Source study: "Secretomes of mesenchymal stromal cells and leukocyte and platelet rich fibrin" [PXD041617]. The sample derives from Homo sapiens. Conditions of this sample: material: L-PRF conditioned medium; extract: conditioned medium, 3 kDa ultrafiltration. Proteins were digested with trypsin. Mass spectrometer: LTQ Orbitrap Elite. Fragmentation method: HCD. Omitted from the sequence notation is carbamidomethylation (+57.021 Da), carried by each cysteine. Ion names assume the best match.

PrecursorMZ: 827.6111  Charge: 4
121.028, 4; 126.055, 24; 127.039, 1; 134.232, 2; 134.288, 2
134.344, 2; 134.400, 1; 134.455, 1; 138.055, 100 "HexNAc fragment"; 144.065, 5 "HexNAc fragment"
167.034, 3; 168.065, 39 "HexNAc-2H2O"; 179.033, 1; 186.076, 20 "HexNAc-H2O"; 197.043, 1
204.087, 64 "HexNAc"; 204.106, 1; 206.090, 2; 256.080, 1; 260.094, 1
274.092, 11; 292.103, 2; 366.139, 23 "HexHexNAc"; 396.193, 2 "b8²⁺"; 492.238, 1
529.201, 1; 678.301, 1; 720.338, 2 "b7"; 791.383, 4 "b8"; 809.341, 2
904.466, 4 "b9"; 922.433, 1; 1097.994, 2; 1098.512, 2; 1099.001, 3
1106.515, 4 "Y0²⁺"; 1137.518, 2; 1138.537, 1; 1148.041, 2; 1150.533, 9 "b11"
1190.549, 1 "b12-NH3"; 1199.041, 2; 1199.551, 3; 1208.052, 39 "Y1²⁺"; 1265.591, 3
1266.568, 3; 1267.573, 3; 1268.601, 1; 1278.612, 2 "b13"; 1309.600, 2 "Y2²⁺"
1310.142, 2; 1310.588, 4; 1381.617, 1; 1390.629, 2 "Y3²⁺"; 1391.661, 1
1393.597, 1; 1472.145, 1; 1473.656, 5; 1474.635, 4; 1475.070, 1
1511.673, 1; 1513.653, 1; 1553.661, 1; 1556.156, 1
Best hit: YRGTAGNALMDGASQLMGENR carrying about 1095 Da of N-glycan of unsettled composition
Reliability: 0.90
Not ruled out: n/a
Measured neutral mass: 3306.415 Da